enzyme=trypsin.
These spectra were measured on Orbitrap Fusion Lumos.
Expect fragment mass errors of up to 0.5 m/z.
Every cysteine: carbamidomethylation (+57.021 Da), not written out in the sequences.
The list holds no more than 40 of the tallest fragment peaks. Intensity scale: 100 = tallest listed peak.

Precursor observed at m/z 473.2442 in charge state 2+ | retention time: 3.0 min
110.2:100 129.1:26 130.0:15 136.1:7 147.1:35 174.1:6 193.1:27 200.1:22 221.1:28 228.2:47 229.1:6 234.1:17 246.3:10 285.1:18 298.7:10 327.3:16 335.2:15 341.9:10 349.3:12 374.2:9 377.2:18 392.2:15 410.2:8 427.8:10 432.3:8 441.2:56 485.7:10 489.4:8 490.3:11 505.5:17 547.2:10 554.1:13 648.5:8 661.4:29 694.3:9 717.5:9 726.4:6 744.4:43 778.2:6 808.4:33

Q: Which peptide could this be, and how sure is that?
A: HM(+15.99)GVLGTSK (0.99)

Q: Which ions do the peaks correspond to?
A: 147.1 -> y1 | 234.1 -> y2 | 335.2 -> y3 | 392.2 -> y4 | 661.4 -> y7 | 808.4 -> y8 | 285.1 -> b2 | 441.2 -> b4 | 221.1 -> b4^2 | 129.1 -> y1-18 | 374.2 -> y4-18 | 694.3 -> b7-18

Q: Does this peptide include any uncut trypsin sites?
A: Missed sites: 0.

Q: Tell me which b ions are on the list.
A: b2 and b4.

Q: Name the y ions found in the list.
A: y1, y2, y3, y4, y7 and y8.